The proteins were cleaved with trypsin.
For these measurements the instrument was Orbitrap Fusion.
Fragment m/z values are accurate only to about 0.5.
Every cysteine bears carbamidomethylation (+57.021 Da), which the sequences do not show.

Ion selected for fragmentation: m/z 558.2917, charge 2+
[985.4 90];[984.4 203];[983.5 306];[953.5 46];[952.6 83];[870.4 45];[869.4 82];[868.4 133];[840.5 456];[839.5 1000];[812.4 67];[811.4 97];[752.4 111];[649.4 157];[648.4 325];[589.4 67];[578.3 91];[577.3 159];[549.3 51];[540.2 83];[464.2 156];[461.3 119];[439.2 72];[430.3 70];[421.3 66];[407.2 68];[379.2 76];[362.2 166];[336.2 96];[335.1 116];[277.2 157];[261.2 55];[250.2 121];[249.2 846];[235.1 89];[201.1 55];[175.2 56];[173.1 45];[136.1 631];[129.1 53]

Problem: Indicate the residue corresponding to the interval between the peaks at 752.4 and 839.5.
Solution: Gap of 87.1 observed, consistent with residue mass 87.0 for serine (S).

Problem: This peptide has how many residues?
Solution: The peptide has 10 residues.

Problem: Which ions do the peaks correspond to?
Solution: 261.2 -> y3 +GGK | 362.2 -> y4 +T | 461.3 -> y5 +V | 589.4 -> y6 +Q | 752.4 -> y7 +Y | 839.5 -> y8 +S | 952.6 -> y9 +I | 277.2 -> b2 +YI | 129.1 -> y1-H2O | 249.2 -> a2 | 549.3 -> prec-H2O++ | 840.5 -> y8 M+1 | 953.5 -> y9 M+1

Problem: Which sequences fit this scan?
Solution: YISYQVTGGK
Confidence: firm

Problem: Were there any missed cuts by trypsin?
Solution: No missed sites.

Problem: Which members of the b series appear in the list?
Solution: b2.

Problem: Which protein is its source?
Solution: Uncharacterized protein (Nmar_1594, A9A612), residues 66 to 75.